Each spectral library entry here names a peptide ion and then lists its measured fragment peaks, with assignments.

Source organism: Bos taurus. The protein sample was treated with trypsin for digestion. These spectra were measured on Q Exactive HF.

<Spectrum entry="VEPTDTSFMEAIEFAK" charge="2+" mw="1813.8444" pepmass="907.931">
<mz>129.102 136.076 147.113 157.134 159.091 171.112 185.128 199.107 201.123 218.150 227.103 229.119 242.151 243.108 254.149 265.118 296.125 299.171 314.134 314.172 316.129 326.172 365.218 373.208 378.202 387.163 397.176 415.188 468.224 484.206 486.235 494.262 500.250 545.331 554.294 559.284 571.301 598.813 599.319 649.278 670.353 678.380 717.352 784.870 793.873 807.421 816.420 843.429 903.455 938.461 1014.494 1031.514 1037.544 1085.529 1144.609 1172.564 1215.639 1217.654 1273.602 1274.637 1314.706 1388.645 1489.688 1586.729</mz>
<int>20 15 34 17 27 32 41 34 47 13 23 24 10 16 14 13 22 10 34 41 13 16 25 100 14 10 15 20 14 14 19 22 23 10 11 25 11 12 21 11 16 19 21 22 58 29 14 11 24 36 11 34 22 38 28 39 45 10 28 10 19 38 24 24</int>
<label>"y1-H2O" "" "y1" "" "" "" "" "" "a2" "y2" "" "b2" "" "" "" "" "internal PTD-H2O" "" "internal PTD" "" "" "b3" "y3" "" "" "" "" "" "" "" "" "y4" "" "" "" "" "" "" "" "internal PTDTSF" "" "y6" "" "y14-H2O^2" "y14^2" "y7" "" "" "" "y8" "" "" "" "y9" "" "y10" "" "" "y11" "" "" "y12" "y13" "y14"</label>
</Spectrum>
Match confidence: 99%